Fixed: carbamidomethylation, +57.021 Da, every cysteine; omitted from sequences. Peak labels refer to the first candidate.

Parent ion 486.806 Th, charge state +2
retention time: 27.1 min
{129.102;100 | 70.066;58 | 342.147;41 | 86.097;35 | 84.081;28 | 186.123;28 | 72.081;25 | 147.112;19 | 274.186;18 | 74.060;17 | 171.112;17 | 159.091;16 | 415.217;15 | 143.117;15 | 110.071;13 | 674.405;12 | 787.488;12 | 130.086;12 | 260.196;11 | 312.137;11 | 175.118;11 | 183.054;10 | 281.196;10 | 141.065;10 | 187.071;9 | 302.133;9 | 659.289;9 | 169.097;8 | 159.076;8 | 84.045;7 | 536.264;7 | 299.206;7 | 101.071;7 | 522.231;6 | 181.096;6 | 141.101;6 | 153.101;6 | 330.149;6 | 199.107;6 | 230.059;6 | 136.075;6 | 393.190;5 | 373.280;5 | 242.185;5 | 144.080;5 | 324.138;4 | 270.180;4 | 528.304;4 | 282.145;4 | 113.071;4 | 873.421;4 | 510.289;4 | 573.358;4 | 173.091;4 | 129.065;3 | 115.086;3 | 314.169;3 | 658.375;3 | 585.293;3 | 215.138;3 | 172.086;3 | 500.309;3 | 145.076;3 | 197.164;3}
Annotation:
147.112	y1 +K
260.196	y2 +L
373.280	y3 +I
573.358	y5 +AE
674.405	y6 +T
787.488	y7 +L
186.123	b2 +GK
299.206	b3 +L
129.102	y1-H2O
130.086	y1-NH3
242.185	y2-H2O
169.097	b2-NH3
281.196	b3-H2O
302.133	int TAE
314.169	int AEI
415.217	int LTAE
74.060	imm. T
84.045	imm. E-H2O
84.081	imm. K-NH3
86.097	imm. L/I
Peptide: GKLTAEILK
Probability: 99%
Modified residues: none
Elemental formula: C44H81N11O13
Calculated monoisotopic mass: 971.6015 Da
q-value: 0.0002
Taxon: Nitrospira moscoviensis
Neutral mass: 971.597 Da
Residues the ladder does not order: G1-K2, A5-E6
Probably mixed in: ADTPPTTLHESMR, 3+, precursor 485.90. Ions: y1 175.118, b2 187.071, y3 393.190, y4 522.231, y5 659.289, y7 873.421

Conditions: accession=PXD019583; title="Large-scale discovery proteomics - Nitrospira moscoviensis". Sample organism: Nitrospira moscoviensis. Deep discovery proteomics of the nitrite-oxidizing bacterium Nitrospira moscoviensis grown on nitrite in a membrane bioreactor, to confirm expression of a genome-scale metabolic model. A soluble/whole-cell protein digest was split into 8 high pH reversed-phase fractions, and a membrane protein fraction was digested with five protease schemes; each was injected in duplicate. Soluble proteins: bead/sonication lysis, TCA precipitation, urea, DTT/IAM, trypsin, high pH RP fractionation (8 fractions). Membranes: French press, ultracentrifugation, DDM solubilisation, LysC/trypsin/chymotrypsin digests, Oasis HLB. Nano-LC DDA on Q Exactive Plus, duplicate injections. Digestion of the proteins employed trypsin.